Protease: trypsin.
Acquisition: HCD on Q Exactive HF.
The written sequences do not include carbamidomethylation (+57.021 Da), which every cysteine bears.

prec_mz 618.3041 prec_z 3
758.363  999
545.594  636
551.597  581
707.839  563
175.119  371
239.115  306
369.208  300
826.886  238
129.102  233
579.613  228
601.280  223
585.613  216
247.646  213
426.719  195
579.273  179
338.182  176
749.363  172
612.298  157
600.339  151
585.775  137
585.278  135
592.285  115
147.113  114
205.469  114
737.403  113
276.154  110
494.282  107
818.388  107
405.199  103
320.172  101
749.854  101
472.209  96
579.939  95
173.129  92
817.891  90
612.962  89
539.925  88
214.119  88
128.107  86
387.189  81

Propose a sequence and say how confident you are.
VTHTGQVYDDKDYRR - very high

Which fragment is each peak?
m/z 758.363: y12^2+
m/z 551.597: y13^3+
m/z 707.839: y11^2+
m/z 175.119: y1
m/z 239.115: internal TH
m/z 369.208: y5^2+
m/z 826.886: y13^2+
m/z 585.613: y14^3+ isotope
m/z 247.646: y3^2+
m/z 426.719: y6^2+
m/z 338.182: b3
m/z 749.363: y12-H2O^2+
m/z 612.298: precursor-H2O^3+
m/z 585.278: y14^3+
m/z 592.285: y4-NH3
m/z 737.403: y5
m/z 494.282: y3
m/z 818.388: y13-NH3^2+
m/z 320.172: b3-H2O
m/z 749.854: y12-NH3^2+
m/z 173.129: a2
m/z 817.891: y13-H2O^2+